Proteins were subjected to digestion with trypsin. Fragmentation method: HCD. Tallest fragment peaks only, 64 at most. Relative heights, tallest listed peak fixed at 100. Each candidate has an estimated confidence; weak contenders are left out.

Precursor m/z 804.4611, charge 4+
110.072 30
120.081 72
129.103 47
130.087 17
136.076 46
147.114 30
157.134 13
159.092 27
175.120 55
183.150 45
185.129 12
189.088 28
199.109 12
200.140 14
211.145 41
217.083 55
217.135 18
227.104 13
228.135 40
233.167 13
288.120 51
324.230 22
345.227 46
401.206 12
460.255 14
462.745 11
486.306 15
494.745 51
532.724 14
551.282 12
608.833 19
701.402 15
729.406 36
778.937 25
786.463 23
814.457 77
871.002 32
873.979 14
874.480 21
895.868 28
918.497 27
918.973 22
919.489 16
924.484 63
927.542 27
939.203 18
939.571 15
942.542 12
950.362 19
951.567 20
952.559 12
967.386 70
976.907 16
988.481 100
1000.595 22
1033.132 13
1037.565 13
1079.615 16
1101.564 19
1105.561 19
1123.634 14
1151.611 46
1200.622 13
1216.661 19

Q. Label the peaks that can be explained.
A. y1 +R = 175.120, y3 +GL = 345.227, y4 +N(+0.98) = 460.255, y6 +IQ = 701.402, y10 = 1216.661, y10^2+ = 608.833, y13^2+ +GAI = 729.406, y14^2+ +V = 778.937, y15^2+ +A = 814.457, y16^2+ +L = 871.002, y17^2+ +L = 927.542, y25^3+ = 895.868, b2 +SE = 217.083, b3 +A = 288.120, b4 +L = 401.206, b11 = 1151.611, b22-H2O^2+ = 1123.634, a2 = 189.088, internal AVG = 228.135, internal PIL = 324.230, Imm-H = 110.072

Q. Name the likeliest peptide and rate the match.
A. SEALEPTRPAVPILLAVGAIHQHLIQN(+0.98)GLR (confidence 0.90)

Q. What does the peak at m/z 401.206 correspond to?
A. The peak at m/z 401.206 belongs to b4, i.e. the first 4 residues (SEAL), charge 1+.

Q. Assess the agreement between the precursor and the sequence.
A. Referenced to the computed m/z of 804.4569, the error is +5.2 ppm.

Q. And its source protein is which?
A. glutamate synthase (ferredoxin) (FdGOGAT-B, A0A866W0J1), residues 699 to 728; it is shared, with other genes numbering 7.

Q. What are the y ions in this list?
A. y1, y3, y4, y6, y10, y13, y14, y15, y16, y17 and y25.